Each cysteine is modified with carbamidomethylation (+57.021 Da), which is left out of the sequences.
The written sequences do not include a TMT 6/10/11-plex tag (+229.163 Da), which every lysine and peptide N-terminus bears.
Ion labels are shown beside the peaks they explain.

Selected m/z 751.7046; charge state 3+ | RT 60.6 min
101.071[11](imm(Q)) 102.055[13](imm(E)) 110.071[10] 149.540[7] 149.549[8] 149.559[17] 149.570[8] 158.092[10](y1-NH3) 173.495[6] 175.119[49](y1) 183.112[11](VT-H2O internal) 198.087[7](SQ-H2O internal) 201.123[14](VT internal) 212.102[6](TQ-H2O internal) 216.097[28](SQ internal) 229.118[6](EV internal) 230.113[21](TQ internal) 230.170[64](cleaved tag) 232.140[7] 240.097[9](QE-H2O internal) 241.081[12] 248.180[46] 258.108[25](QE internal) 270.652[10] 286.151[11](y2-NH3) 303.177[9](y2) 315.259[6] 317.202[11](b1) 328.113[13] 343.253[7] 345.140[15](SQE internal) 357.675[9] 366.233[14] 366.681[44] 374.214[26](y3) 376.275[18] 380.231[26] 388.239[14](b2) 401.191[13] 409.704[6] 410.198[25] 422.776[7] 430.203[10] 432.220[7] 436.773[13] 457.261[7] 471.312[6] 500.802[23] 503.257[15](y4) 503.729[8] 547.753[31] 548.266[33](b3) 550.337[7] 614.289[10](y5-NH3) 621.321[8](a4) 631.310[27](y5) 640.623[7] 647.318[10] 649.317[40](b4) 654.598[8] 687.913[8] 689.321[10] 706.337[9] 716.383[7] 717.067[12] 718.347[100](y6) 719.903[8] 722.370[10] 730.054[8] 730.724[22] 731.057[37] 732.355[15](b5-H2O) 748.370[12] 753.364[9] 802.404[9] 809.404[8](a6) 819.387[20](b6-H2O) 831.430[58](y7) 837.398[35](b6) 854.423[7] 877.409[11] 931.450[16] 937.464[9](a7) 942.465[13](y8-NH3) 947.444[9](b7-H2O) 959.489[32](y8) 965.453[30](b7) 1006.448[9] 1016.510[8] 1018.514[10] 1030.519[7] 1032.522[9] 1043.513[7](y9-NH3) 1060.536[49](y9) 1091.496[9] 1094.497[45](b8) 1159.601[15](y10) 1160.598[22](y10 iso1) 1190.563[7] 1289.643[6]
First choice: SACTTSQEVTQISQEAQR [confident, 99%]
Precursor error: +0.6 ppm
Bonds covered: 16 of 17
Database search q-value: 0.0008
Peptide ends: one end was not made by the enzyme
Order taken from the database: T5-S6

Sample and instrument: The sample was prepared from Sus scrofa domesticus. Conditions of this sample: strain: Large White; material: myocardial tissue. Digestion enzyme: trypsin. Measured on Orbitrap Fusion (HCD).